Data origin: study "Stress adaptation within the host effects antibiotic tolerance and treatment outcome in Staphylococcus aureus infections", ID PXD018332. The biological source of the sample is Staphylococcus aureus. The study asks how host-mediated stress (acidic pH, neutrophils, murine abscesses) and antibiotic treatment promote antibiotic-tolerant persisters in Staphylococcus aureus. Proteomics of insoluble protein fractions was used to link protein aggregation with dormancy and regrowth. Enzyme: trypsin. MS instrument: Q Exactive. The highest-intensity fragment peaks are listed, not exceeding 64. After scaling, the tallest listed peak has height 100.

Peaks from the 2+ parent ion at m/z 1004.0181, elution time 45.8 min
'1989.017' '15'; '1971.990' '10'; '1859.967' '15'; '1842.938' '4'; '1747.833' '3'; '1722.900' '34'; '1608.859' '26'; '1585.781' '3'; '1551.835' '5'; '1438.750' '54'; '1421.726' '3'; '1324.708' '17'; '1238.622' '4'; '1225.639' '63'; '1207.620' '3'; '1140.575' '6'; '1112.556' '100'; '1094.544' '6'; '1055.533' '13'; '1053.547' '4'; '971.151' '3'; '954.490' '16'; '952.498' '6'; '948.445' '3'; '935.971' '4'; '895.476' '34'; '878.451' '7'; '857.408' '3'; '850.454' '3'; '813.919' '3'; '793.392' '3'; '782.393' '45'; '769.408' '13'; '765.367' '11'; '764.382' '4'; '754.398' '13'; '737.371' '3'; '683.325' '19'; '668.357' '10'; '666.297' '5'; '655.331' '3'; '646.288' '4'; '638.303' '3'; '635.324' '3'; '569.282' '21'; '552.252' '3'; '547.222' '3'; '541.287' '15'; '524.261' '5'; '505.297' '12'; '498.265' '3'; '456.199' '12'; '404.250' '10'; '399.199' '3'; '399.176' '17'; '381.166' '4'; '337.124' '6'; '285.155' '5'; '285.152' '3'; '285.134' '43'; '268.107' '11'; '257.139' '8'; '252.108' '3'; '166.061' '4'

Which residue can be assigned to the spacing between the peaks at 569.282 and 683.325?
Measured gap 114.043 versus residue mass 114.043: a match to asparagine (N).

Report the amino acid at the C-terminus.
Lysine, symbol K.

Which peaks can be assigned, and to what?
y11 1112.556
y12 1225.639
y14 1438.750
b7 782.393
b2 285.134
y17 1722.900
b8 895.476
y16 1608.859
b5 569.282
b6 683.325
y13 1324.708
b3 399.176
y9 954.490
y18 1859.967
a5 541.287
y7 769.408
a7 754.398
y10 1055.533
b4 456.199
y5 505.297
b7-17 765.367
y4 404.250
y6 668.357
a2 257.139
b8-17 878.451
y11-18 1094.544
b9 952.498
b6-17 666.297
internal-NGI 285.155
y15 1551.835
b3-18 381.166
b10 1053.547
b12 1238.622
b7-18 764.382
y14-17 1421.726
b17 1747.833
b15-18(2+) 793.392
y12-18 1207.620
a6 655.331
internal-NGIN 399.199
b5-17 552.252
b15-18 1585.781
internal-HN 252.108

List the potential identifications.
* FHNGINVIGTGQTYTSGIK (prob. 99%)

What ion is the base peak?
You are looking at y11 at m/z 1112.556, which corresponds to the last 11 residues (GTGQTYTSGIK), charge 1+.

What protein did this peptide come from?
Cell division protein FtsA (ftsA, P63764), residues 24 to 42.